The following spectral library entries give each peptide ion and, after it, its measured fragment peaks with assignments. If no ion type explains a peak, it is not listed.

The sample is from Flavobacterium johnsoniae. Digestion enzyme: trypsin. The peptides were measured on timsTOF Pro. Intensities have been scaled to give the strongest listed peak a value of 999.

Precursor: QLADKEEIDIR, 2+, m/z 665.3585
	288.201=346 [y2]
	403.230=144 [y3]
	411.185=50 [b4-NH3]
	645.358=57 [y5]
	656.352=265 [precursor-H2O^2+]
	774.391=74 [y6]
	797.360=28 [b7-NH3]
	910.444=37 [b8-NH3]
	1024.479=161 [b9-H2O]
	1088.563=81 [y9]
	1329.703=999 [precursor]
Confidence: 99%

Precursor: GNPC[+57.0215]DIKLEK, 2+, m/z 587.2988
	258.090=36 [internal-PC[+57.0215]]
	389.240=91 [y3]
	453.243=34 [y7^2+]
	486.201=31 [internal-PC[+57.0215]DI]
	501.767=999 [y8^2+]
	517.334=73 [y4]
	578.787=30 [precursor-NH3^2+]
	612.407=20 [y5-H2O]
	630.417=25 [y5]
	727.377=59 [internal-PC[+57.0215]DIKL]
	745.450=122 [y6]
	898.446=35 [b8]
	905.470=47 [y7]
	984.516=71 [y8-H2O]
	1002.529=112 [y8]
	1003.534=116 [y8 M+1]
Confidence: 99%

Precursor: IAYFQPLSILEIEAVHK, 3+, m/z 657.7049
	284.169=365 [y2]
	373.182=201 [internal-FQP]
	454.270=235 [y4]
	617.852=198 [y11-NH3^2+]
	623.318=453 [b5]
	674.900=925 [y12^2+]
	675.399=949 [y12^2+ M+1]
	696.397=523 [y6]
	729.916=483 [y13-H2O^2+]
	730.415=727 [y13-NH3^2+]
	738.914=375 [y13^2+]
	825.441=999 [y7]
	938.517=238 [y8]
	1138.648=600 [y10]
	1348.789=335 [y12]
Confidence: 99%

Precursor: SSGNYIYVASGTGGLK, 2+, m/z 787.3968
	346.136=52 [b4]
	374.240=175 [y4]
	475.287=52 [y5]
	491.186=66 [b5-H2O]
	492.174=160 [b5-NH3]
	509.201=480 [b5]
	532.308=114 [y6]
	605.254=123 [b6-NH3]
	619.339=258 [y7]
	622.284=392 [b6]
	690.378=611 [y8]
	768.311=54 [b7-NH3]
	789.450=341 [y9]
	952.514=999 [y10]
	1065.591=557 [y11]
	1228.672=68 [y12]
Confidence: 99%

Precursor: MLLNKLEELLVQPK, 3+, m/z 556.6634
	243.146=132 [internal-NK]
	244.163=322 [y2]
	454.301=144 [internal-LLVQ]
	471.295=408 [y4]
	486.261=324 [b8^2+]
	542.815=176 [b9^2+]
	584.376=536 [y5]
	598.861=456 [y10^2+]
	703.433=249 [y12-H2O^2+]
	826.496=363 [y7]
	955.535=639 [y8]
	1068.638=269 [y9]
	1310.764=787 [y11]
	1423.844=999 [y12]
	1536.929=799 [y13]
Confidence: 99%